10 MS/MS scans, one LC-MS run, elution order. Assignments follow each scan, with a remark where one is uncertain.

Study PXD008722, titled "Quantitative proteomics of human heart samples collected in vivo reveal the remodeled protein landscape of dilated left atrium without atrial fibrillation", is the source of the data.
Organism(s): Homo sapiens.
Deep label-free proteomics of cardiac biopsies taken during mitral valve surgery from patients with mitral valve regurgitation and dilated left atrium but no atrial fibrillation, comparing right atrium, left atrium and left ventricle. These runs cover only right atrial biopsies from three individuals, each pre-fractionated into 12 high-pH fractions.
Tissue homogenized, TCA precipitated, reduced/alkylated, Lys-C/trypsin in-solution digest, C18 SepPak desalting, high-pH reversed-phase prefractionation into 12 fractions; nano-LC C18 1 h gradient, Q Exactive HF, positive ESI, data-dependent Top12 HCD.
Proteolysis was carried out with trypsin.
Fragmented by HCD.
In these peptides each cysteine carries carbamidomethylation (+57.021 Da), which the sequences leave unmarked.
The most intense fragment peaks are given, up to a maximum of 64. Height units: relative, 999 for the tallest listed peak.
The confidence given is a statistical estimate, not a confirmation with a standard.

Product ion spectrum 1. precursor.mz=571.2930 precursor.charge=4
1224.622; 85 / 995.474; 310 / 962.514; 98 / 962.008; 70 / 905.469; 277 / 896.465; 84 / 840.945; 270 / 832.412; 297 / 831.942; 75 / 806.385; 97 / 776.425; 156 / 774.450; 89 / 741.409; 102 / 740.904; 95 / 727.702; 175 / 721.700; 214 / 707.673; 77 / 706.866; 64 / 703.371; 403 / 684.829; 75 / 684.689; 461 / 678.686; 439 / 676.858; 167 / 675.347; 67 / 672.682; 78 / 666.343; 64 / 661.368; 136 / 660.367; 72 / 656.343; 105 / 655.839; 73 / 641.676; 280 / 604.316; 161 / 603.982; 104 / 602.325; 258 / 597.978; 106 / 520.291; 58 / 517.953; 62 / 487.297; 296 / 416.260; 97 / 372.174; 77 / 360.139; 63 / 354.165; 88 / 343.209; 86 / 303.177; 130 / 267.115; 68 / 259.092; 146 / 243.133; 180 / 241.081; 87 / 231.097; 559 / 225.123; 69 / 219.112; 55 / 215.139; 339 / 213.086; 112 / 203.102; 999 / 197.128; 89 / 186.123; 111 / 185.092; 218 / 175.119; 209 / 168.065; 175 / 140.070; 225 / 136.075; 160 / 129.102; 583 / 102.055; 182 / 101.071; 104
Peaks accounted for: 175.119 y1; 303.177 y2; 416.260 y3; 487.297 y4; 602.325 y5; 703.371 y6; 832.412 y7; 995.474 y8; 1224.622 y10; 101.071 Q immonium; 102.055 E immonium; 136.075 Y immonium
First choice: ANTEVAQWRTKYETDAIQR isolated at M+2 (98%)

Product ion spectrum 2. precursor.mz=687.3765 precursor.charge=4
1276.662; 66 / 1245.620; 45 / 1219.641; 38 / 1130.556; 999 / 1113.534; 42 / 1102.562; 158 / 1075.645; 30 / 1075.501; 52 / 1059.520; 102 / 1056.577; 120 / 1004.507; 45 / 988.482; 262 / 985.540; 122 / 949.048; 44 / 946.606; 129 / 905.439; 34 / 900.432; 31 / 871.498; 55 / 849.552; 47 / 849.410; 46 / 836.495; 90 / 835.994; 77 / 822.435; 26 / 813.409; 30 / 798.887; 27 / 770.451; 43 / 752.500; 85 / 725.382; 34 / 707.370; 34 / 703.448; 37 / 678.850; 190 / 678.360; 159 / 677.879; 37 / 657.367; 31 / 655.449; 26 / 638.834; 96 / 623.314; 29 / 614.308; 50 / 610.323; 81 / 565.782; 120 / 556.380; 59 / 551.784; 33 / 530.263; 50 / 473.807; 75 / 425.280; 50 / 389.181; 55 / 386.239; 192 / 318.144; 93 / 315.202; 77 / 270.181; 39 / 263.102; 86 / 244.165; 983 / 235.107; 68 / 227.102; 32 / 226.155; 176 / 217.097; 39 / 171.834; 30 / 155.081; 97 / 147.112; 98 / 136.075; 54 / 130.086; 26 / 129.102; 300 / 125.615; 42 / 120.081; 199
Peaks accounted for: 147.112 y1; 244.165 y2; 556.380 y5; 655.449 y6; 752.500 y7; 849.552 y8; 425.280 y8++; 946.606 y9; 473.807 y9++; 1075.645 y10; 835.994 y16++; 949.048 y18++; 263.102 b2; 849.410 b8; 1075.501 b10; 129.102 y1-H2O; 130.086 y1-NH3; 226.155 y2-H2O; 270.181 y5-NH3++; 988.482 b19-H2O++; 235.107 a2; 120.081 F immonium; 836.495 y16++ M+1
First choice: FN[+0.9840]GQATKTPEPSSPVKEPPPVLAKPK isolated at M+1 (90%)

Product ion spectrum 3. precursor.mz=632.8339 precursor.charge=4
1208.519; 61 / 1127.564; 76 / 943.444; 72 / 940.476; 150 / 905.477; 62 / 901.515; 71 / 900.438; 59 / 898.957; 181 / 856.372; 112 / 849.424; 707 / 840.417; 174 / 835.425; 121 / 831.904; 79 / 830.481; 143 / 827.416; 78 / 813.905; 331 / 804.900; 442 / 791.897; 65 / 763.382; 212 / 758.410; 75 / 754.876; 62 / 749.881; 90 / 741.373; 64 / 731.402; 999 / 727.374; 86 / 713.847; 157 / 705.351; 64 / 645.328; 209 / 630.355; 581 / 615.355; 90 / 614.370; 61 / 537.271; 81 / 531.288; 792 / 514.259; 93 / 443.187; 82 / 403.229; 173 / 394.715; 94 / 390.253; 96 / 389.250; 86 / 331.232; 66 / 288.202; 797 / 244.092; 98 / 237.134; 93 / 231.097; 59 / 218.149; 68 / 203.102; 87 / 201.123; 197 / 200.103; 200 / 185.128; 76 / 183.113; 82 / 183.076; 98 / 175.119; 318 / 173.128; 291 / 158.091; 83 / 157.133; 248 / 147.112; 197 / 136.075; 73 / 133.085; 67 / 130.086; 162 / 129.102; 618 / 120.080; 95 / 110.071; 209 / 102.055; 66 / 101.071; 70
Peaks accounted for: 175.119 y1; 288.202 y2; 403.229 y3; 531.288 y4; 630.355 y5; 731.402 y6; 901.515 y8; 200.103 b2; 443.187 b4; 727.374 b7; 943.444 b9; 713.847 b13++; 763.382 b14++; 813.905 b15++; 849.424 b16++; 898.957 b17++; 158.091 y1-NH3; 514.259 y4-NH3; 183.076 b2-NH3; 754.876 b14-NH3++; 804.900 b15-H2O++; 840.417 b16-H2O++; 940.476 b18-H2O++; 173.128 int. TV-CO; 183.113 int. TV-H2O; 201.123 int. TV; 203.102 int. ET-CO; 231.097 int. ET; 244.092 int. NE; 101.071 Q immonium; 102.055 E immonium
First choice: AQNEKGVSEPRETVTAVTVQDLR isolated at M+1 (99%)

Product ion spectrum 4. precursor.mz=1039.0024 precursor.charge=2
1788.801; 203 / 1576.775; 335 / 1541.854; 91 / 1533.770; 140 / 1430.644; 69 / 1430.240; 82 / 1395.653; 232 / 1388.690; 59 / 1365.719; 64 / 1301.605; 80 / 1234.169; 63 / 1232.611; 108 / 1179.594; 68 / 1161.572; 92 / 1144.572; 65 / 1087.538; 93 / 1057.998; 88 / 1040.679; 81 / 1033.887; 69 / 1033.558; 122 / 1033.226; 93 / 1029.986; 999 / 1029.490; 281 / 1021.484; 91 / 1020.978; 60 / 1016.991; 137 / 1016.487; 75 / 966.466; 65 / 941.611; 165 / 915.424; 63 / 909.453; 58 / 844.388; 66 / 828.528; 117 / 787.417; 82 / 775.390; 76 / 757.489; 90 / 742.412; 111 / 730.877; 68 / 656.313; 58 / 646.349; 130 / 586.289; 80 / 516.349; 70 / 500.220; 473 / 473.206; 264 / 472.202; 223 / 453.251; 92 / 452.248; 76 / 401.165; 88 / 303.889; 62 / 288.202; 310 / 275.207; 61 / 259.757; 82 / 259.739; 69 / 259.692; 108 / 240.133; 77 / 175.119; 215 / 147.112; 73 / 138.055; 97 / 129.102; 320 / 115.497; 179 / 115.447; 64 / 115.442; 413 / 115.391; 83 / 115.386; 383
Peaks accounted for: 175.119 y1; 288.202 y2; 646.349 y6; 775.390 y7; 1161.572 y11; 1232.611 y12; 1388.690 y14; 1576.775 y16; 500.220 b4; 844.388 b8; 915.424 b9; 1301.605 b13; 1430.644 b14; 1788.801 b18; 1029.490 prec-H2O++; 1029.986 prec-NH3++; 473.206 int. RNN[+0.9840]S
First choice: NRNN[+0.9840]STGVAGLSEEASAELR isolated at M+1 (70%) or N[+0.9840]RNNSTGVAGLSEEASAELR isolated at M+1 (10%) or something else (20%)

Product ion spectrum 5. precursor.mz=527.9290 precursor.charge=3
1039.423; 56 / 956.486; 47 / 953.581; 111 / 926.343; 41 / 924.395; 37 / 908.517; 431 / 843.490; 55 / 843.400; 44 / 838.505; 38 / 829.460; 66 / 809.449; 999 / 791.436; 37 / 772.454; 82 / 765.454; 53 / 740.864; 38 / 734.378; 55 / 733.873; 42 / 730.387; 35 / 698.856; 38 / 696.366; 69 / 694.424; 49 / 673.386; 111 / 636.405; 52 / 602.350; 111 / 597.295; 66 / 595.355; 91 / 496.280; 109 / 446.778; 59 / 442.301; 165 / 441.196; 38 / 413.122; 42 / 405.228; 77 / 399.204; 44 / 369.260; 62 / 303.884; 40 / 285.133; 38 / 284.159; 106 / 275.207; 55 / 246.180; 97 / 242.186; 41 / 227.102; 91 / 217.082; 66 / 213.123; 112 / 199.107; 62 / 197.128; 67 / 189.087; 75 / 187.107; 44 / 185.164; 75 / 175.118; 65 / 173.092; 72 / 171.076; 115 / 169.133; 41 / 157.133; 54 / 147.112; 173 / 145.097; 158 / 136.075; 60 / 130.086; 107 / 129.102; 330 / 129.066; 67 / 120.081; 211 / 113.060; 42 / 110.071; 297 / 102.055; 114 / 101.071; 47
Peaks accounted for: 147.112 y1; 246.180 y2; 442.301 y4; 953.581 y8; 740.864 y12++; 217.082 b2; 129.102 y1-H2O; 130.086 y1-NH3; 189.087 a2; 110.071 H immonium
First choice: TDDCHPW[+15.9949]VLPVVK (70%) or TDDCHP[+15.9949]WVLPVVK (5%) or something else (25%)
These differ only in where the modification sits.

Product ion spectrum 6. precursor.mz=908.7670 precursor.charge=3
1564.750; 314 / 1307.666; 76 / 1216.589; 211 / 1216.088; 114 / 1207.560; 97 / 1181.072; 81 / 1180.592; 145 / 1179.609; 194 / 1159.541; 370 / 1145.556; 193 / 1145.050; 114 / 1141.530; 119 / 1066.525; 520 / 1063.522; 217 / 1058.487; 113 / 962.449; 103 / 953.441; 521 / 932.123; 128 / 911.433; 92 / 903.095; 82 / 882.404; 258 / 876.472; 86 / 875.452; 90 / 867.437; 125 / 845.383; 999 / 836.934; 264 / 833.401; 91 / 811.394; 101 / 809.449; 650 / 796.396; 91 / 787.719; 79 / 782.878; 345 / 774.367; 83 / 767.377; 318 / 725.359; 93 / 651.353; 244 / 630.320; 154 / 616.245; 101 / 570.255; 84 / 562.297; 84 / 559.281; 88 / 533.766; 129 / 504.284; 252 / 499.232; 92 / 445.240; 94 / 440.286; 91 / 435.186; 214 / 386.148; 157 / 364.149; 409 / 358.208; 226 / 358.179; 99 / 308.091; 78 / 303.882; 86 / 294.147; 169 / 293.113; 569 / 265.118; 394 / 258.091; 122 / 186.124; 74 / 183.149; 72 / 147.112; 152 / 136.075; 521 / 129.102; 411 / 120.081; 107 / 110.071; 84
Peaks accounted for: 147.112 y1; 358.208 y3; 445.240 y4; 559.281 y5; 630.320 y6; 767.377 y7; 882.404 y8; 953.441 y9; 1066.525 y10; 533.766 y10++; 1179.609 y11; 1307.666 y12; 1564.750 y14; 782.878 y14++; 833.401 y15++; 1063.522 y19++; 1145.050 y20++; 1216.088 y22++; 293.113 b2; 364.149 b3; 435.186 b4; 1058.487 b9; 1159.541 b10; 129.102 y1-H2O; 774.367 y14-NH3++; 962.449 y17-NH3++; 1141.530 b10-H2O; 265.118 a2; 186.124 int. GK; 258.091 int. PC; 386.148 int. PCQ; 499.232 int. PCQL; 110.071 H immonium; 120.081 F immonium; 136.075 Y immonium; 1145.556 y20++ M+1; 1216.589 y22++ M+1
First choice: YEAAYGKQFTPCQLLADHANSPNK isolated at M+1 (99%)

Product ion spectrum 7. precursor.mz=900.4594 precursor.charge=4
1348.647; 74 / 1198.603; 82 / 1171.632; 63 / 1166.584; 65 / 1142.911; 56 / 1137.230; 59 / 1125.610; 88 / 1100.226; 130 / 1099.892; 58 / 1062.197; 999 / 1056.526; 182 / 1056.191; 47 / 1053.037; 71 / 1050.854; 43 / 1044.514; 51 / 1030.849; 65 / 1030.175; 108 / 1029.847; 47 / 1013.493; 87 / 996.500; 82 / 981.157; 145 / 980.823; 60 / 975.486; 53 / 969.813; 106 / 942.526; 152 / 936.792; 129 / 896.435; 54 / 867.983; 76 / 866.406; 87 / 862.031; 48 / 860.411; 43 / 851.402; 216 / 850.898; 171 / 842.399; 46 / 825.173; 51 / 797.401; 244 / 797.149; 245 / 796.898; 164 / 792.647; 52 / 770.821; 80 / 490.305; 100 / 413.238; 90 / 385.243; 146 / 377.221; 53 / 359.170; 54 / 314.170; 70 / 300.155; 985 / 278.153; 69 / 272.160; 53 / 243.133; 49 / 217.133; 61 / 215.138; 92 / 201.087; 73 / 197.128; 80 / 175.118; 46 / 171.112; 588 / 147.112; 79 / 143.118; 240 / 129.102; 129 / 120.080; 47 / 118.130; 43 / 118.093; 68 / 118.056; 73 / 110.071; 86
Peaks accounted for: 147.112 y1; 278.153 y2; 377.221 y3; 490.305 y4; 1125.610 y10; 896.435 y15++; 996.500 y17++; 1053.037 y18++; 1198.603 y20++; 980.823 y25+++; 1029.847 y26+++; 1062.197 y27+++; 1099.892 y28+++; 825.173 y28++++; 1142.911 y29+++; 1166.584 y30+++; 171.112 b2; 300.155 b3; 413.238 b4; 129.102 y1-H2O; 143.118 a2; 272.160 a3; 385.243 a4; 201.087 int. AE; 215.138 int. EI-CO; 243.133 int. EI; 314.170 int. AEI; 359.170 int. PFN; 110.071 H immonium; 120.080 F immonium; 981.157 y25+++ M+1; 1030.175 y26+++ M+1; 1100.226 y28+++ M+1
First choice: VAEIPFNSTNKYQLSIHEREDSPQSHVLVMK isolated at M+2 (90%)

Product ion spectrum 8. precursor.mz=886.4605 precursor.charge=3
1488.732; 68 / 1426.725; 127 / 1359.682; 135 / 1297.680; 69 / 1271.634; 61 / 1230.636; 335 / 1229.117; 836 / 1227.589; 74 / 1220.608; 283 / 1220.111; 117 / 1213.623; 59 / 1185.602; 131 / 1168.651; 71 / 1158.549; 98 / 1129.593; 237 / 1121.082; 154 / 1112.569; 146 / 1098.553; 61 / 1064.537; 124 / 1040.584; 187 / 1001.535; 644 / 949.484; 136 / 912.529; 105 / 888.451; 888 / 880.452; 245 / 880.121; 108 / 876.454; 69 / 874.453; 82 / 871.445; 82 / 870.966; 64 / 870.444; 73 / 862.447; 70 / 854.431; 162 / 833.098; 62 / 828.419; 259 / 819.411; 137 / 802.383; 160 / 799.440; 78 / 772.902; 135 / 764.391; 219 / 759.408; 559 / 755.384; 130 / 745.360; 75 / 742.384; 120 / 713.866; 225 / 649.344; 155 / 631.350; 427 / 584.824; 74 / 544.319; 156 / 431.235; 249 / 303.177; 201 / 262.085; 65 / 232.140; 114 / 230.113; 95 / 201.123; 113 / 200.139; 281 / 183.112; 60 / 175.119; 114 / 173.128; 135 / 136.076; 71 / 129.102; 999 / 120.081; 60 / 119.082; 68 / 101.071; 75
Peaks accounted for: 175.119 y1; 232.140 y2; 303.177 y3; 431.235 y4; 544.319 y5; 631.350 y6; 759.408 y7; 888.451 y8; 1001.535 y9; 1129.593 y10; 1230.636 y11; 1359.682 y12; 1488.732 y13; 1064.537 y18++; 1121.082 y19++; 1185.602 y20++; 1229.117 y21++; 862.447 y22+++; 200.139 b2; 799.440 b7; 912.529 b8; 1040.584 b9; 584.824 b10++; 1297.680 b11; 649.344 b11++; 1426.725 b12; 713.866 b12++; 764.391 b13++; 828.419 b14++; 949.484 b16++; 742.384 y7-NH3; 870.444 y8-H2O; 1112.569 y10-NH3; 1213.623 y11-NH3; 1220.111 y21-H2O++; 1220.608 y21-NH3++; 183.112 b2-NH3; 755.384 b13-H2O++; 819.411 b14-H2O++; 876.454 b15-NH3++; 880.121 prec-H2O+++; 880.452 prec-NH3+++; 173.128 int. SI-CO; 201.123 int. SI; 230.113 int. TQ; 101.071 Q immonium; 871.445 y8-H2O M+1
First choice: AKSELNRLQQEETQLEQSIQAGR isolated at M+1 (99%)

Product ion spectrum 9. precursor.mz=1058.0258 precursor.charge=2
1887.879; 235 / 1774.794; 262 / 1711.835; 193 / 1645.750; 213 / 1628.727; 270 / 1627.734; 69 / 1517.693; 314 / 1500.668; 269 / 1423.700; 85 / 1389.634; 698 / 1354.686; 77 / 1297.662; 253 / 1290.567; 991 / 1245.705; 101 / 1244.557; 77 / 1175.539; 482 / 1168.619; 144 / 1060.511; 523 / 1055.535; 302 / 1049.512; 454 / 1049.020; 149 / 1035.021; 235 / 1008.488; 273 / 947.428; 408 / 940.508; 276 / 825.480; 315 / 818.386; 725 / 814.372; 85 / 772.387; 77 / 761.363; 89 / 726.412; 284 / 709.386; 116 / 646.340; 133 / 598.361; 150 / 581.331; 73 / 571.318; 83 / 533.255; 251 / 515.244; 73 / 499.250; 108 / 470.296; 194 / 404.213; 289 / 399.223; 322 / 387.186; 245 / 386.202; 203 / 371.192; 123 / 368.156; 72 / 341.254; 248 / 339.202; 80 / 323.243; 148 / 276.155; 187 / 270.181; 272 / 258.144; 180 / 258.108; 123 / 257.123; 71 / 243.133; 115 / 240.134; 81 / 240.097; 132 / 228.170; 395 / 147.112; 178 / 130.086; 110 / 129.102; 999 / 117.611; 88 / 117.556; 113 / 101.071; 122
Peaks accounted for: 147.112 y1; 276.155 y2; 404.213 y3; 533.255 y4; 646.340 y5; 761.363 y6; 818.386 y7; 947.428 y8; 1060.511 y9; 1175.539 y10; 1290.567 y11; 1389.634 y12; 1517.693 y13; 1645.750 y14; 1774.794 y15; 1887.879 y16; 1008.488 y17++; 228.170 b2; 341.254 b3; 470.296 b4; 598.361 b5; 726.412 b6; 825.480 b7; 940.508 b8; 1055.535 b9; 1168.619 b10; 1297.662 b11; 1354.686 b12; 1711.835 b15; 129.102 y1-H2O; 130.086 y1-NH3; 258.144 y2-H2O; 386.202 y3-H2O; 387.186 y3-NH3; 515.244 y4-H2O; 1500.668 y13-NH3; 1627.734 y14-H2O; 1628.727 y14-NH3; 814.372 y14-H2O++; 323.243 b3-H2O; 581.331 b5-NH3; 709.386 b6-NH3; 1049.020 prec-H2O++; 1049.512 prec-NH3++; 240.097 int. EQ-H2O; 243.133 int. LE; 257.123 int. QQ; 258.108 int. EQ; 371.192 int. LEQ; 499.250 int. LEQQ; 101.071 Q immonium
First choice: VKLEQQVDDLEGS[+27.9949]LEQEK (90%)

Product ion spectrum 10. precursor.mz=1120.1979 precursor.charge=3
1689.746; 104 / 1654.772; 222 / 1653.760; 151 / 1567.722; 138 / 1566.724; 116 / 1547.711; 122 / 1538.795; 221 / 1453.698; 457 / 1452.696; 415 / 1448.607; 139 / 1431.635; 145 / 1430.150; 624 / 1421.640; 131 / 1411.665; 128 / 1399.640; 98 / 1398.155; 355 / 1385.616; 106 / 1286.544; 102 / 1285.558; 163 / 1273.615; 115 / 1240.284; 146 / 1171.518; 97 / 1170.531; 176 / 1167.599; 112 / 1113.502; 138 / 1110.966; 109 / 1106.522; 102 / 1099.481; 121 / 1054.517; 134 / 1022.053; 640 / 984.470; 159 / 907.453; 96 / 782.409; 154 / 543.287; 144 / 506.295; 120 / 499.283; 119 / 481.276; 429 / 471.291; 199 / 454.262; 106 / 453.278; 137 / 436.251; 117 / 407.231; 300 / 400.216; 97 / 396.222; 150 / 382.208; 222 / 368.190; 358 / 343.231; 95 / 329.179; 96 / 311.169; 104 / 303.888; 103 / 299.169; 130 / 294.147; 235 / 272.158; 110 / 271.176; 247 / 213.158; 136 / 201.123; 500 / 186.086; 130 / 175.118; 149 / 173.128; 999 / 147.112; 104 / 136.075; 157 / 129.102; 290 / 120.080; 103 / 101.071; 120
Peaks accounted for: 147.112 y1; 294.147 y2; 407.231 y3; 506.295 y4; 782.409 y6; 984.470 y8; 1099.481 y9; 1170.531 y10; 1285.558 y11; 1448.607 y12; 1430.150 y26++; 201.123 b2; 272.158 b3; 329.179 b4; 499.283 b6; 129.102 y1-H2O; 343.231 y3-CH4SO; 1398.155 y26-CH4SO++; 1421.640 y26-NH3++; 311.169 b4-H2O; 368.190 b5-H2O; 481.276 b6-H2O; 173.128 a2; 471.291 a6; 186.086 int. AGG; 213.158 int. VL; 299.169 int. AGGL; 396.222 int. PGAGL; 543.287 int. PGAGLF; 120.080 F immonium; 136.075 Y immonium
First choice: TVAGGLPGAGLFGPKNDLEDYDADSDFEVLM[+15.9949]K isolated at M+1 (90%)